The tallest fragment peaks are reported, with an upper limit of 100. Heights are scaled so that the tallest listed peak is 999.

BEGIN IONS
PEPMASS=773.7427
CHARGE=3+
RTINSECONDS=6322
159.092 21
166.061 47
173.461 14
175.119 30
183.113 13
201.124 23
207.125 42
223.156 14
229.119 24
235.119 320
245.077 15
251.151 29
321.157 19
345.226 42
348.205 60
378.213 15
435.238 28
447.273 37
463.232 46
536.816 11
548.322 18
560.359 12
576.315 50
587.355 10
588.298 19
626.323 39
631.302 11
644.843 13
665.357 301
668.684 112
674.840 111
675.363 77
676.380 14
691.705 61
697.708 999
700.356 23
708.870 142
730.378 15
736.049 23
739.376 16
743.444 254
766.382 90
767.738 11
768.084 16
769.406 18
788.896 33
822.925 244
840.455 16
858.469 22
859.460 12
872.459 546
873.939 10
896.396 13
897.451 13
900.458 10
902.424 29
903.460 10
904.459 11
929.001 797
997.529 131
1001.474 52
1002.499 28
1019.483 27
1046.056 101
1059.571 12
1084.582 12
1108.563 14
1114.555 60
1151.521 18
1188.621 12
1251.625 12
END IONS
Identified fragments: 175.12 = y1 +R, 345.23 = y3 +GI, 587.36 = y5 +LE, 743.44 = y7 +GV, 858.47 = y8 +N[+0.9840], 1019.48 = y9 +C[+58.0055], 588.30 = y10++ +R, 644.84 = y11++ +L, 708.87 = y12++ +Q, 766.38 = y13++ +D, 822.93 = y14++ +L, 872.46 = y15++ +V, 929.00 = y16++ +L, 997.53 = y17++ +H, 665.36 = y17+++, 1046.06 = y18++ +P, 697.71 = y18+++, 736.05 = y19+++ +D, 229.12 = b2 +LD, 463.23 = b4 +PH, 576.32 = b5 +L, 788.90 = b13++, 840.46 = y8-H2O, 1001.47 = y9-H2O, 700.36 = y12-NH3++, 201.12 = a2, 435.24 = a4, 548.32 = a5, 767.74 = prec-H2O+++, 207.13 = int(PH-CO), 223.16 = int(HL-CO), 235.12 = int(PH), 251.15 = int(HL), 348.21 = int(PHL), 447.27 = int(PHLV), 560.36 = int(PHLVL), 768.08 = prec-H2O+++ iso1, 859.46 = y8 iso1
Proposed peptide: LDPHLVLDQLRC[+58.0055]N[+0.9840]GVLEGIR, probability 0.90
Measured neutral mass: 2318.206 Da

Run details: Sample from Mus musculus. Sample details: material: placental extracellular vesicles; time: embryonic day 10.5; extract: size exclusion chromatography EVs, gel band. Proteolysis: trypsin. Instrument = Orbitrap Fusion.